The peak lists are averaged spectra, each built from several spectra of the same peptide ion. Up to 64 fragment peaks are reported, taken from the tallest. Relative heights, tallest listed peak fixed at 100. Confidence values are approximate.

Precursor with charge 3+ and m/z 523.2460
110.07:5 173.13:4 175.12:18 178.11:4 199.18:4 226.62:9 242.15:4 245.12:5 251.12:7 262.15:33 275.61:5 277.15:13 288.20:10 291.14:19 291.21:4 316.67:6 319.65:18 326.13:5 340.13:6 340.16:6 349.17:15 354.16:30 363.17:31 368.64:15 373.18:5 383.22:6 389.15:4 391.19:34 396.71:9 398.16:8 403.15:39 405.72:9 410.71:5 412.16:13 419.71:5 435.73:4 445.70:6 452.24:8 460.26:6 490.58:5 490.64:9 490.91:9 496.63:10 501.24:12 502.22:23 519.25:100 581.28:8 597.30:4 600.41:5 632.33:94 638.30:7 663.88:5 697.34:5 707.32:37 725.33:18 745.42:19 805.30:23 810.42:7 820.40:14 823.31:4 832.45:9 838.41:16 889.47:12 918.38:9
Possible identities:
  (itraq4)-THS(ph)EGSLLQESR | 75%
  (itraq4)-T(ph)HSEGSLLQESR | 25%
The site of the modification is ambiguous.
Organism: Mus musculus
Identified fragments, assuming the first: 110.07 [H immonium] | 175.12 [y1] | 226.62 [b3-H3PO4^2] | 242.15 [LQ internal] | 245.12 [y2-NH3] | 251.12 [y4-H2O^2] | 262.15 [y2] | 275.61 [b3^2] | 291.14 [b4-H3PO4^2] | 316.67 [y5^2] | 319.65 [b5-H3PO4^2] | 340.13 [b4^2] | 363.17 [b6-H3PO4^2] | 368.64 [b5^2] | 373.18 [y3-H2O] | 383.22 [b2] | 391.19 [y3] | 403.15 [b6-H2O^2] | 412.16 [b6^2] | 419.71 [b7-H3PO4^2] | 452.24 [b3-H3PO4] | 490.58 [prec-H3PO4^3] | 501.24 [y4-H2O] | 502.22 [y4-NH3] | 519.25 [y4] | 581.28 [b4-H3PO4] | 632.33 [y5] | 638.30 [b5-H3PO4] | 725.33 [b6-H3PO4] | 745.42 [y6] | 805.30 [b6-H2O] | 823.31 [b6] | 832.45 [y7] | 838.41 [b7-H3PO4] | 889.47 [y8] | 918.38 [b7-H2O]

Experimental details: Sample species: Mus musculus. Tandem mass spectra were obtained by HCD.